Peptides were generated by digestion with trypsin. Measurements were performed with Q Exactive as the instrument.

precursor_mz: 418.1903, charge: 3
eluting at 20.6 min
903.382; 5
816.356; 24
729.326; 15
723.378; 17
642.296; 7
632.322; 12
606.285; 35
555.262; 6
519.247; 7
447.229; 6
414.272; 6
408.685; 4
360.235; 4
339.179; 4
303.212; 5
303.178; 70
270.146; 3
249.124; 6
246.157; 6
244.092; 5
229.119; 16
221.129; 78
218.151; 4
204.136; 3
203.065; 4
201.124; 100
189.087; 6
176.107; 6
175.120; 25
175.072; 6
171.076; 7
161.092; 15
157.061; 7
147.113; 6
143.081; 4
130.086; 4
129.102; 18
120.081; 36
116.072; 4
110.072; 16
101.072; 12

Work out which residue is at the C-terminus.
Arginine, i.e. R.

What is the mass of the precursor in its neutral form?
Neutral mass = 3 × (m/z − 1.00728) = 1251.549 Da.

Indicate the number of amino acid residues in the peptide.
Residue count: 11.

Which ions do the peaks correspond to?
* 110.072 = immonium H
* 120.081 = immonium F
* 175.120 = y1
* 221.129 = a2
* 249.124 = b2
* 408.685 = y7 2+
* 555.262 = y4
* 642.296 = y5
* 729.326 = y6
* 816.356 = y7
* 903.382 = y8

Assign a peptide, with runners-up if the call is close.
TFTSSSSNHER [99%]

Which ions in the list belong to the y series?
y1, y4, y5, y6, y7 and y8.